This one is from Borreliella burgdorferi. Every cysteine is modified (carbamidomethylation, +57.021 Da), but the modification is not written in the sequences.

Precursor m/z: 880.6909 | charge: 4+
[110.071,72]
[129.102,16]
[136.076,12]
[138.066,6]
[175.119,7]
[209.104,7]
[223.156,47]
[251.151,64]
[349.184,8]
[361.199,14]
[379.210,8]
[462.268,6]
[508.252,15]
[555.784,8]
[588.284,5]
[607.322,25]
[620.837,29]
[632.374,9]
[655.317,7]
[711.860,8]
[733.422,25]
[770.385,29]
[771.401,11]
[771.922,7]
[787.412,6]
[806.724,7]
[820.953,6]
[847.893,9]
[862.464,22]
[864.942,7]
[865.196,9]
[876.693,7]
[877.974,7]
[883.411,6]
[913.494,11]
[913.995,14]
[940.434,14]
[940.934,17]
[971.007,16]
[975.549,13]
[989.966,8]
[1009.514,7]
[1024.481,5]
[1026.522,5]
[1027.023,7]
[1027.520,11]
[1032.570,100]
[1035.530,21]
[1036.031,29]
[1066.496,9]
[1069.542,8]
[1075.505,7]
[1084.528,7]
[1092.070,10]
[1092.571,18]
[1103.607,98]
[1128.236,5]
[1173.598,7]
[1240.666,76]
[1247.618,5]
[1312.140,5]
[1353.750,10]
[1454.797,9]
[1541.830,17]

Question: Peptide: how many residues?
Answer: 31 residues long.

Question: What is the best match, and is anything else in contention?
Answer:
1) HLQEVYKEM[Oxidation]YLEDANVSTIHAGLETGIISSR, 0.99

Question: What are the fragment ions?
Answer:
110.071  Imm-H
136.076  Imm-Y
175.119  y1
209.104  internal-HA
223.156  a2
251.151  b2
349.184  y3
361.199  b3-H2O
379.210  b3
462.268  y4
508.252  b4
607.322  b5
620.837  y12^2
632.374  y6
733.422  y7
770.385  b6
771.401  b6 isotope
820.953  y16^2
847.893  b13^2
862.464  y8
877.974  y17^2
883.411  b14^2
913.494  y18^2
913.995  y18^2 isotope
940.434  b15^2
940.934  b15^2 isotope
971.007  y19^2
975.549  y9
989.966  b16^2
1009.514  b8-H2O
1024.481  b17-H2O^2
1026.522  y20-H2O^2
1027.023  y20-NH3^2
1027.520  b8
1032.570  y10
1035.530  y20^2
1036.031  y20^2 isotope
1092.070  y21^2
1092.571  y21^2 isotope
1103.607  y11
1128.236  y30^3
1173.598  y22^2
1240.666  y12
1353.750  y13
1454.797  y14
1541.830  y15

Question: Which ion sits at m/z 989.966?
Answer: m/z 989.966 represents b16^2, namely the first 16 residues (HLQEVYKEMYLEDANV), charge 2+.

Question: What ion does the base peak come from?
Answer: Identity of m/z 1032.570: y10 - the last 10 residues (GLETGIISSR), charge 1+.

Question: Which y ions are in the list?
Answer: y1, y3, y4, y6, y7, y8, y9, y10, y11, y12, y13, y14, y15, y16, y17, y18, y19, y20, y21, y22 and y30.

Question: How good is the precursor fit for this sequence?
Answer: The error is -0.2 ppm, given a calculated m/z of 880.6911.